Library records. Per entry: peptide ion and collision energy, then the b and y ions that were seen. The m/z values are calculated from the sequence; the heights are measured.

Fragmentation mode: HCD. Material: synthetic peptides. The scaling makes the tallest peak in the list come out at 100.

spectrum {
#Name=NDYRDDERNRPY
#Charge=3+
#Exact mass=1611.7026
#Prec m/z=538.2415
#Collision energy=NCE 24
      m/z    I(rel) annotation
  417.714       100      y6^2
  692.324        92     y10^2
  279.134        47        y2
  532.741        40      y8^2
  230.077        38        b2
  610.792        35      y9^2
  779.295        34        b6
  749.837        32     y11^2
  667.795        22     b10^2
  549.278        12        y4
  475.228        11      y7^2
  393.140         9        b3
  435.235         3        y3
}

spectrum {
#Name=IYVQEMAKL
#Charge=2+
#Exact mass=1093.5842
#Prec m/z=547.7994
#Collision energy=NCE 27
      m/z    I(rel) annotation
  818.444       100        y7
  277.155        54        b2
  981.507        38        y8
  719.376        32        y6
  591.317        13        y5
  260.197        10        y2
  132.102         8        y1
  376.223         7        b3
  409.726         7      y7^2
  462.274         6        y4
  835.402         6        b7
  331.234         5        y3
  491.257         5      y8^2
  963.497         3        b8
  482.252         2      b8^2
  504.282         2        b4
  633.324         2        b5
  764.365         2        b6
}

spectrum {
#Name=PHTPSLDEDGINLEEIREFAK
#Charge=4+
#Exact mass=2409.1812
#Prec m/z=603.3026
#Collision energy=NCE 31
      m/z    I(rel) annotation
  624.833       100     y10^2
  709.886        90     y12^2
  767.399        85     y13^2
  235.119        36        b2
  520.251        34        b5
  831.920        34     y14^2
  889.434        32     y15^2
  147.113        27        y1
  748.362        24        b7
  681.375        23     y11^2
  336.167        17        b3
  374.685        17      b7^2
  567.811        17      y9^2
  877.405        17        b8
 1021.531        14        y8
  511.269        13      y8^2
 1049.453        12       b10
  892.489        11        y7
  633.336        10        b6
  880.921        10     b16^2
  650.362         8        y5
  763.446         7        y6
  218.150         6        y2
  439.206         6      b8^2
 1134.615         6        y9
 1248.658         6       y10
  494.261         5        y4
  692.348         5     y18^3
  945.976         5     y16^2
  365.218         4        y3
  525.230         4     b10^2
  630.986         4     y16^3
}

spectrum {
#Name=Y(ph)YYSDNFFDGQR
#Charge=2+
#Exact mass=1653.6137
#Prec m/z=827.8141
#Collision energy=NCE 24
      m/z    I(rel) annotation
  407.100       100        b2
 1248.528        72       y10
 1085.465        47        y9
  622.294        39        y5
  475.226        33        y4
  570.164        32        b3
  360.199        26        y3
  769.363        21        y6
  998.433        21        y8
  883.406        19        y7
  175.119        10        y1
  657.196        10        b4
  772.223        10        b5
 1033.334        10        b7
  886.266         7        b6
 1295.429         6        b9
 1180.402         5        b8
  624.768         4     y10^2
  303.178         2        y2
}